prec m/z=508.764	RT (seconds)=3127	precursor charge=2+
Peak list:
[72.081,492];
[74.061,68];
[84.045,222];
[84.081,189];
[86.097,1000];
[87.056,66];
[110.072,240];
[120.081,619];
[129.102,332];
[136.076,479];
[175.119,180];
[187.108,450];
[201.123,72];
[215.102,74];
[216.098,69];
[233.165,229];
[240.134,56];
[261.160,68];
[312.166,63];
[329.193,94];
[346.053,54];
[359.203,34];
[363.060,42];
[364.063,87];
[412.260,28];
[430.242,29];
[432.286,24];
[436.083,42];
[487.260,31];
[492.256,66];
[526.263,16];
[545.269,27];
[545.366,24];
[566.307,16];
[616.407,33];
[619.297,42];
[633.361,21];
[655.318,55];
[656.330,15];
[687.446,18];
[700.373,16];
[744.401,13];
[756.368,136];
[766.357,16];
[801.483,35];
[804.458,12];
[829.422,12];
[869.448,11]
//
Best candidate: FLTYYPGR
Match confidence: 99%
Other contenders: none
Bonds covered: 6 of 7; From protein: Cyclin-dependent kinase 11B (Cdk11b, P24788); Protein's organism: Mus musculus; Order taken from the database: P6-G7
Assigned peaks:
  175.119 y1
  329.193 y3
  492.256 y4
  655.318 y5
  756.368 y6
  869.448 y7
  261.160 b2
  312.166 y3-NH3
  233.165 a2
  74.061 imm T
  86.097 imm L/I
  120.081 imm F
  136.076 imm Y

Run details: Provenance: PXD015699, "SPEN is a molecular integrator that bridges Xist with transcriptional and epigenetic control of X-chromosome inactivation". Sample species: Mus musculus. Nuclear extracts from 50 million cells, sonication and Benzonase digestion, overnight GFP-trap magnetic agarose immunoprecipitation, five washes. Conditions of this sample: material: nuclear extract; extract: GFP-trap immunoprecipitate. The protein sample was treated with trypsin for digestion. Peptides were fragmented with HCD and the spectra were recorded on Q Exactive HF-X.